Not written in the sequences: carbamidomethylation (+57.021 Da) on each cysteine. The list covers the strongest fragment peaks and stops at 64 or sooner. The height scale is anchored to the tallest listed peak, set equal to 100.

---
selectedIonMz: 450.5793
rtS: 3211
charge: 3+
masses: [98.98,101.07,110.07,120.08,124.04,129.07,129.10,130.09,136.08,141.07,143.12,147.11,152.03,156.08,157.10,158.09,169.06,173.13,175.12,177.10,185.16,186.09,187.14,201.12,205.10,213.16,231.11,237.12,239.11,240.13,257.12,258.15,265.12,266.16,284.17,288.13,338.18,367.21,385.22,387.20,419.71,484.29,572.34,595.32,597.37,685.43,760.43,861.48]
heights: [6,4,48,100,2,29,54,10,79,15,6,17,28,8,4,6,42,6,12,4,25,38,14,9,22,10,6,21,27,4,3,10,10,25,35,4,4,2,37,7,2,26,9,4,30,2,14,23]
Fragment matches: {"101.07": "imm(Q)", "110.07": "imm(H)", "120.08": "imm(F)", "129.10": "y(1)-18", "130.09": "y(1)-17", "136.08": "imm(Y)", "147.11": "y(1)", "157.10": "internal-GV", "158.09": "a(2)", "169.06": "b(2)-17", "173.13": "internal-VT-28", "177.10": "internal-FG-28", "185.16": "internal-LV-28", "186.09": "b(2)", "201.12": "internal-VT", "205.10": "internal-FG", "213.16": "internal-LV", "237.12": "internal-TY-28", "239.11": "internal-TH", "240.13": "internal-GVT-18", "258.15": "internal-GVT", "265.12": "internal-TY", "266.16": "y(2)-18", "284.17": "y(2)", "338.18": "internal-VTH", "367.21": "y(3)-18", "385.22": "y(3)", "484.29": "y(4)", "597.37": "y(5)", "760.43": "y(6)", "861.48": "y(7)"}
Candidates:
1. GQFGVTYLVTHK (confidence 99%)
Chemical formula: C63H96N16O17; Calculated monoisotopic mass: 1348.7139 Da; Precursor error: +1.6 ppm; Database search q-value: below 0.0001; Observed mass: 1348.716 Da; Residues the ladder does not order: G1-Q2, F3-V5

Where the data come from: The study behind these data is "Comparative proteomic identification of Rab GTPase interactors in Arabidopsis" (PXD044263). The analysed material came from Arabidopsis thaliana. The study sought candidate interactors of post-Golgi Rab GTPases in Arabidopsis roots. GFP-tagged RAB-A5c, RAB-A2a and RAB-G3f were pulled down with anti-GFP beads from crosslinked microsomes, with untagged wild-type Col-0 plants as control, about three replicates per line. Interactor lists were ranked by comparing the proteomes. Sample details: strain: Col-0; material: roots; treatment: naphthyl acetic acid; dose: 5 µM; time: 3 days after treatment (17 days growth); medium: 0.3x Murashige and Skoog, 1% sucrose, liquid; extract: anti-GFP co-immunoprecipitation of crosslinked microsomes. Proteolysis was carried out with trypsin. The experiment used Q Exactive as its mass spectrometer.